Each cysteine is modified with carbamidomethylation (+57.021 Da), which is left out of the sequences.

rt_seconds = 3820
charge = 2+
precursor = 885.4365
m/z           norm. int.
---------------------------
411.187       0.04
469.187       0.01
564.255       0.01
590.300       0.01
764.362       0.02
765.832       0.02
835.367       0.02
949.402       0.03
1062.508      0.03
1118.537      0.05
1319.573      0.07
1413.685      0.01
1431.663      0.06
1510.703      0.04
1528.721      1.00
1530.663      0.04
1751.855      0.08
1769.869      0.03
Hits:
1. QIPPTDGPTCLGNFPR (confidence 90%)
Modifications: only the fixed ones
Theoretical neutral mass: 1768.8567 Da
Explained intensity: 79%
Bonds covered: 4 of 15
Precursor neutral mass: 1768.858 Da
Stretches of unproven order: Q1-I2, P4-D6, G7-L11, G12-R16
Matched peaks:
* 1528.721 = y14
* 1431.663 = y13
* 1118.537 = y10
* 1510.703 = y14-H2O
* 411.187 = internal-PPTD
* 1769.869 = parent
* 590.300 = y5
* 1413.685 = y13-H2O

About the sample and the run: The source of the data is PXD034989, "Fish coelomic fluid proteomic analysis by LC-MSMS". Protease: trypsin. Spectra from timsTOF Pro.